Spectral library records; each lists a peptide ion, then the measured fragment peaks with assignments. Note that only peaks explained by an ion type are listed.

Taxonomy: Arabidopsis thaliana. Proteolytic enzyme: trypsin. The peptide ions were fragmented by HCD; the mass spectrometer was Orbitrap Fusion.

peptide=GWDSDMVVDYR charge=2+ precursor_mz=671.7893
159.092 <94> = Imm-W
175.118 <105> = y1
216.113 <603> = a2
244.108 <581> = b2
318.094 <96> = internal DSD
338.183 <1000> = y2
359.135 <130> = b3
453.210 <173> = y3
552.279 <270> = y4
651.349 <304> = y5
782.387 <486> = y6
897.413 <211> = y7
984.447 <446> = y8
1099.474 <801> = y9
Posterior probability: 99%

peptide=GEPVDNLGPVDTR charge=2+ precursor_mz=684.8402
159.076 <81> = a2
169.133 <397> = internal PV-28
175.119 <51> = y1
187.071 <59> = b2
197.128 <166> = internal PV
230.077 <26> = internal DN
256.130 <16> = a3
276.167 <724> = y2
284.124 <87> = b3
312.155 <277> = internal PVD
343.161 <18> = internal DNL
355.197 <21> = a4
369.178 <24> = internal GPVD
383.196 <12> = b4
391.194 <80> = y3
426.199 <169> = internal PVDN
480.206 <24> = b5-18
498.218 <15> = b5
539.282 <166> = internal PVDNL
570.285 <13> = y5-17
582.805 <31> = y11-18^2
583.295 <89> = y11-17^2
587.315 <269> = y5
591.809 <606> = y11^2
595.235 <46> = b6-17
596.304 <30> = internal PVDNLG
612.265 <17> = b6
627.312 <31> = y6-17
644.336 <1000> = y6
708.319 <42> = b7-17
725.348 <30> = b7
757.420 <225> = y7
765.343 <21> = b8-17
854.436 <28> = y8-17
871.462 <315> = y8
969.464 <55> = y9-17
986.488 <757> = y9
1068.526 <15> = y10-17
1085.556 <169> = y10
1182.607 <171> = y11
Posterior probability: 99%